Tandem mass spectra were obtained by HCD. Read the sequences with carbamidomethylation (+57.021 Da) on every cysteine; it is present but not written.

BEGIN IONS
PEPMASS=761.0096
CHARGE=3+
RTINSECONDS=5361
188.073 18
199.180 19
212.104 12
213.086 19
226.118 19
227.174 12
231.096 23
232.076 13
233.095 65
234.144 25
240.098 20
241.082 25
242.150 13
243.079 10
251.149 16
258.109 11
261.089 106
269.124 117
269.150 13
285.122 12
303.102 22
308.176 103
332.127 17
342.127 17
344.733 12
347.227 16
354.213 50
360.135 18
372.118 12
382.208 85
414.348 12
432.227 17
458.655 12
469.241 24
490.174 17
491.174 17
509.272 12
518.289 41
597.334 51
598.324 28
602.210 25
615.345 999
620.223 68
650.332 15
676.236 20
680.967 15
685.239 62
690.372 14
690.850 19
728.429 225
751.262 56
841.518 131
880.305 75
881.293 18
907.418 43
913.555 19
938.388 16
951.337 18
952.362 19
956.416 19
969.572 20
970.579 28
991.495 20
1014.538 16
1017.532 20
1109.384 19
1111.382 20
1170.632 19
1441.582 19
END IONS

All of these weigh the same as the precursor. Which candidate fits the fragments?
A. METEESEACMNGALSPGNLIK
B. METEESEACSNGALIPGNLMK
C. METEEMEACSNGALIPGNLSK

C, peptide METEEMEACSNGALIPGNLSK. Matched fragment ions of the b and y series: 6 for A, 3 for B and 15 for C.

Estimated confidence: near certain
Labelled peaks: 199.180 internal LI-CO | 213.086 internal ET-H2O | 227.174 internal LI | 231.096 internal ET | 232.076 internal AC | 233.095 a2 | 234.144 y2 | 242.150 internal GAL | 243.079 b2-H2O | 261.089 b2 | 269.124 internal PGN | 308.176 y6²⁺ | 332.127 internal MEA | 347.227 y3 | 382.208 internal IPGN | 469.241 internal PGNLS | 491.174 b4 | 518.289 y5 | 597.334 y6-H2O | 598.324 y6-NH3 | 602.210 b5-H2O | 615.345 y6 | 620.223 b5 | 728.429 y7 | 751.262 b6 | 841.518 y8 | 880.305 b7 | 951.337 b8 | 969.572 y10 | 1111.382 b9